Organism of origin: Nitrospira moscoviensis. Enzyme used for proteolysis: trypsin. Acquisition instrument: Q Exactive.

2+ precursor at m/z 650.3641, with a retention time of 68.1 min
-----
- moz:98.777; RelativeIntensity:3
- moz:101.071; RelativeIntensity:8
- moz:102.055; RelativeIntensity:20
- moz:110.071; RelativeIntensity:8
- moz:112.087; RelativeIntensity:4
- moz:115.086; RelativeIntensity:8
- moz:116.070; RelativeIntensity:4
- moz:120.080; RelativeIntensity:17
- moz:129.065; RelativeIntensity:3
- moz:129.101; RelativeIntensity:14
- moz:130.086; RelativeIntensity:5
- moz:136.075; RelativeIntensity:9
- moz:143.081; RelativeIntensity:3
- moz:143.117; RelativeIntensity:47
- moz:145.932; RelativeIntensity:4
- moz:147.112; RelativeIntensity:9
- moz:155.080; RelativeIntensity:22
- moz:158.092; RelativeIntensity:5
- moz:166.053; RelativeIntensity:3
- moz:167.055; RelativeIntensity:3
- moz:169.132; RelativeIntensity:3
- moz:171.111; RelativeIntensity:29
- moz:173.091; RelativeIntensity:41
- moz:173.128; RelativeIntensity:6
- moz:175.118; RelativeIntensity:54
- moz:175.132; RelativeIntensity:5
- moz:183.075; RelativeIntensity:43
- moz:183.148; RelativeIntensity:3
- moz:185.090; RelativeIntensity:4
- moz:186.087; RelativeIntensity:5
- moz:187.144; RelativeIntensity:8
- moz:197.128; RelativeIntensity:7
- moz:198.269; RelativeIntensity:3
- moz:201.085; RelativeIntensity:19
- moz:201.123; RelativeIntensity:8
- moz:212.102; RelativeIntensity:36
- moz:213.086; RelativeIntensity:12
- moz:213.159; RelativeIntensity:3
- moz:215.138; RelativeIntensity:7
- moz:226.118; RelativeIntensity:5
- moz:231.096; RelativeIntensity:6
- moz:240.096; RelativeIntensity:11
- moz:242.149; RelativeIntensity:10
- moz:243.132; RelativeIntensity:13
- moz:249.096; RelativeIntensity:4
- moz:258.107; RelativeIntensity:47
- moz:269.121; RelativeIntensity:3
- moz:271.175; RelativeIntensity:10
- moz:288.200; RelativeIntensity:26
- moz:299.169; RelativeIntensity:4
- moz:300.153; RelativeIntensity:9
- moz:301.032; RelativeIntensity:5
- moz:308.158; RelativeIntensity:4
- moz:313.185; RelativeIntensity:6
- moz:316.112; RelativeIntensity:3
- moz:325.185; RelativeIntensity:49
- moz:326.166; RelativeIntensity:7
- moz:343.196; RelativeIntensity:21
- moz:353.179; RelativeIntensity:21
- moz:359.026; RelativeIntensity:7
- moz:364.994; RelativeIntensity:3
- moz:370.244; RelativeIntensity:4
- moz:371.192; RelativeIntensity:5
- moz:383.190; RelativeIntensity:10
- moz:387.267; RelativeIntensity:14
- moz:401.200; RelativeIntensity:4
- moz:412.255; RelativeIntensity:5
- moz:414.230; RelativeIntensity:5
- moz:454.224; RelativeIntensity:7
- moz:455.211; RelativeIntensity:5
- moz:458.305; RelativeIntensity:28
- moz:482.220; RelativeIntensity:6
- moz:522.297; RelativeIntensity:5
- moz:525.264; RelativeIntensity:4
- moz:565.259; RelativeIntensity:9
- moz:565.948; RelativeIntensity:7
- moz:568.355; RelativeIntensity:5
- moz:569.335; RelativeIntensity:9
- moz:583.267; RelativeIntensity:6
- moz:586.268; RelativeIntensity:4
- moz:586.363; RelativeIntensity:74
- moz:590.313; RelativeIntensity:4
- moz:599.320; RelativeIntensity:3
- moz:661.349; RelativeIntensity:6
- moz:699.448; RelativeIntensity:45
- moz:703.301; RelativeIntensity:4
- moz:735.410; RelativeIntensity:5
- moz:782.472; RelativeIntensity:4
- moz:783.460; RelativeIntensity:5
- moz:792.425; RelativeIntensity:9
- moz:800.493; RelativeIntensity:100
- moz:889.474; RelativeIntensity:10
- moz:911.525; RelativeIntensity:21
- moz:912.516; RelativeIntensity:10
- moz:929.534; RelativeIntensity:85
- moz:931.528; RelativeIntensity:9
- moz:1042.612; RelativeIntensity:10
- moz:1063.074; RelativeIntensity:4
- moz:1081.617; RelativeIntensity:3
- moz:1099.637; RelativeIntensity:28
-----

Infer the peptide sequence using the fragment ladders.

In neutral form, the 2+ precursor at m/z 650.3641 has a mass of 1298.714 Da.

The y-ion series, read from the C-terminus, with a start of 19.018 (water plus a proton):
y1 175.118: +156.100 = R
y2 288.200: +113.082 = L/I
y3 387.267: +99.067 = V
y4 458.305: +71.038 = A
y5 586.363: +128.058 = Q
y6 699.448: +113.085 = L/I
y7 800.493: +101.045 = T
y8 929.534: +129.041 = E
y9 1042.612: +113.078 = L/I
y10 1099.637: +57.025 = G
Gap between the last y ion and the whole peptide (MH+): 200.08 = a gap that fits A + E (order open)

b series from the N-terminal end, starting value H+ (1.007):
b2 201.085: +200.078 = a gap that fits A + E (order open)
b3 258.107: +57.022 = G
b4 371.192: +113.085 = L/I

Together the steps give {200.078}GLETLQAVLR, with each open stretch written as its mass. L stands for leucine or isoleucine, which have the same mass.

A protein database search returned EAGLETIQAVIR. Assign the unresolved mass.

200.078 = EA (calculated 200.080)
Whole peptide: calculated 1298.719 Da, measured 1298.714.

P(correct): 99%
Peaks accounted for: Imm-Q 101.07, a1 102.06, Imm-R-NH3 112.09, int AG 129.07, int GL-CO 143.12, y1-NH3 158.09, int GL 171.11, a2 173.09, y1 175.12, b2-H2O 183.08, int TI-CO 187.14, int TI-H2O 197.13, b2 201.09, int ET-H2O 213.09, int VI 213.16, int TI 215.14, int ET 231.10, b3-H2O 240.10, int IQ 242.15, int LE 243.13, b3 258.11, y2-NH3 271.18, y2 288.20, int QAV 299.17, int GLE 300.15, int IQA 313.19, a4 343.20, b4-H2O 353.18, y3-NH3 370.24, b4 371.19, y3 387.27, int GLET 401.20, int IQAV 412.26, int TIQA 414.23, y4 458.31, b5-H2O 482.22, y5-NH3 569.34, b6-H2O 583.27, y5 586.36, y6 699.45, y7-NH3 783.46, y7 800.49, y8-H2O 911.53, y8-NH3 912.52, y8 929.53, y9 1042.61, y10 1099.64